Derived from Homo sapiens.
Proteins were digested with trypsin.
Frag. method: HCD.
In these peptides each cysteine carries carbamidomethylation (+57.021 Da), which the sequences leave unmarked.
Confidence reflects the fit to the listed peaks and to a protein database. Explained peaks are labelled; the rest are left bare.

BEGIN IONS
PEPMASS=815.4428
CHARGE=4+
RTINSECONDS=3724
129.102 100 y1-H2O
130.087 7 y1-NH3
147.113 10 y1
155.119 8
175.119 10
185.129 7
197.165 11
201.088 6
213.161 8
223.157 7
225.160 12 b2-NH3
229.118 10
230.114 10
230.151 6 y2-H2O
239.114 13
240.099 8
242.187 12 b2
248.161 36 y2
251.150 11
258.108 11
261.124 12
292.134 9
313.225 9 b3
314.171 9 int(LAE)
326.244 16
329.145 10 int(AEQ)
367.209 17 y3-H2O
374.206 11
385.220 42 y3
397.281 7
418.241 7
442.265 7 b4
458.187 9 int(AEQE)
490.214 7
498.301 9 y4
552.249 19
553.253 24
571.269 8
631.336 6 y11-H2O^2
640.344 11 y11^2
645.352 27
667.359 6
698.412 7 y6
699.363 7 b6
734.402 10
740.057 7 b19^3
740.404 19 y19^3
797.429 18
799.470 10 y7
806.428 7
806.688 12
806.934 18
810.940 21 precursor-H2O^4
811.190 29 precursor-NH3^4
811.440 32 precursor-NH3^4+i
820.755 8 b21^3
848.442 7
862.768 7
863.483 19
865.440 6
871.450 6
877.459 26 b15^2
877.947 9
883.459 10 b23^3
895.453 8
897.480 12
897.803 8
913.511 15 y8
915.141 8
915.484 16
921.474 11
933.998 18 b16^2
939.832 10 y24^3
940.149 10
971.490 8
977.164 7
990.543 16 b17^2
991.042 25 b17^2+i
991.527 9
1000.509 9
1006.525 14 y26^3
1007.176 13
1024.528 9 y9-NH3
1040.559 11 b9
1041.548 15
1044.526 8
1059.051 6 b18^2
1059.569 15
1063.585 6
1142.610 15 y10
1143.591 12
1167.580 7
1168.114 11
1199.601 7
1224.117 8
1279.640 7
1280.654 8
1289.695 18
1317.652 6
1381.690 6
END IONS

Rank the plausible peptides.
KLAEQELLDSNERVQLLHTQNTSLIHTK (prob. 99%)

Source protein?
Myosin-3 (MYH3, P11055), residues 1701 to 1728.

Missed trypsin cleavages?
Cleavage did not occur after K1 and R13; the total is 2.

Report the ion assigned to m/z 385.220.
It is y3 at m/z 385.220: the last 3 residues (HTK), charge 1+.